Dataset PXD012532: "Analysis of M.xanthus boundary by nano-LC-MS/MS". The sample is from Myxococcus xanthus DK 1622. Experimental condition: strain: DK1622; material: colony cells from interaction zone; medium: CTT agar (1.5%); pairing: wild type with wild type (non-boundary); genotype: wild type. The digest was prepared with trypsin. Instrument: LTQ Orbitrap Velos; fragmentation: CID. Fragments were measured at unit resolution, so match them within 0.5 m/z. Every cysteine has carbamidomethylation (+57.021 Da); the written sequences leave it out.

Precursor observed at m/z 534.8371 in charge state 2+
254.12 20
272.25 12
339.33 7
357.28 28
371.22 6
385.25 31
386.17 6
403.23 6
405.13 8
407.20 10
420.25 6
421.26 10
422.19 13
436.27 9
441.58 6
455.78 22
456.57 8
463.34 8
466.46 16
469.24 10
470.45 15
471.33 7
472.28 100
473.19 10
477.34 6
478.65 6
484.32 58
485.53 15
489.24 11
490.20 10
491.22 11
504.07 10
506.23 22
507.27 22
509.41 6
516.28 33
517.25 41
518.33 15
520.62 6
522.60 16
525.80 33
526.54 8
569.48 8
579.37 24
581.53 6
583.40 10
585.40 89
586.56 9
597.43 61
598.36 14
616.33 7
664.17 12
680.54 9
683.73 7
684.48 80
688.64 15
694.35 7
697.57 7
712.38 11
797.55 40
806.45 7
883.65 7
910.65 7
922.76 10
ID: GTLLVLDPLK (confidence 0.99)
PTMs: none | Molecular formula: C50H89N11O14 | Mass error: +0.6 ppm | Bond coverage: 6 of 9 | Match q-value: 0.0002 | Organism: Myxococcus xanthus | Stretches of unproven order: G1-T2, P8-K10
Labelled peaks: 254.12 -> b3-H2O, 272.25 -> b3, 339.33 -> y3-H2O, 357.28 -> y3, 385.25 -> b4, 386.17 -> b4 iso1, 455.78 -> y8++, 472.28 -> y4, 473.19 -> y4 iso1, 484.32 -> b5, 525.80 -> precursor-H2O++, 569.48 -> a6, 579.37 -> b6-H2O, 585.40 -> y5, 586.56 -> y5 iso1, 597.43 -> b6, 598.36 -> b6 iso1, 684.48 -> y6, 694.35 -> b7-H2O, 712.38 -> b7, 797.55 -> y7, 910.65 -> y8